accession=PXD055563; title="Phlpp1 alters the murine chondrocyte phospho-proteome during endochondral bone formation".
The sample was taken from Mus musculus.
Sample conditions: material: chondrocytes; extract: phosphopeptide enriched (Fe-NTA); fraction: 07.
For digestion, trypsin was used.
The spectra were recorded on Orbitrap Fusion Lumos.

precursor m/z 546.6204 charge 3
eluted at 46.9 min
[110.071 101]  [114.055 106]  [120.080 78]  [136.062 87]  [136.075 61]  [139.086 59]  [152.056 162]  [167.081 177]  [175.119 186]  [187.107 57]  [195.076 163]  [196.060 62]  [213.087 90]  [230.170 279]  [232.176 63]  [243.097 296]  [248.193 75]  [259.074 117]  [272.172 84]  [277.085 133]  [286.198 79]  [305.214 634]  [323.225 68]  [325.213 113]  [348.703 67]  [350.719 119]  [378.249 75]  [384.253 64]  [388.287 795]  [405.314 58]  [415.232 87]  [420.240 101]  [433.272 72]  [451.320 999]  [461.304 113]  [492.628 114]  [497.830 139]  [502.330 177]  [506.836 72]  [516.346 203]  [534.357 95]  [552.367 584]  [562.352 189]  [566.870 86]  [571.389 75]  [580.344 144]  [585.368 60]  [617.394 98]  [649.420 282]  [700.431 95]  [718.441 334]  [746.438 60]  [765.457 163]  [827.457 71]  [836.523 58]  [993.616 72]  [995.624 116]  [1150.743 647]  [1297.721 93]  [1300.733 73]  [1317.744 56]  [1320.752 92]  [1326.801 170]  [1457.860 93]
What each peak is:
114.06,b1
243.10,b2
305.21,tag ion
325.21,y3^2
451.32,y1
534.36,y2-H2O
552.37,y2
649.42,y3
718.44,y4-H3PO4
1150.74,y5-H3PO4
Top candidate: [Acetyl]-AEM[Oxidation]K[TMTpro]S[Phospho]PTK[TMTpro] (99%)
Formula: C55[13C]14H119N12[15N]4O24PS
Precursor error: +0.1 ppm
Explained intensity: 39%
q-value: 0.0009
Taxon: Mus musculus
Observed mass: 1636.839 Da
Order not shown by the fragments: M3-S5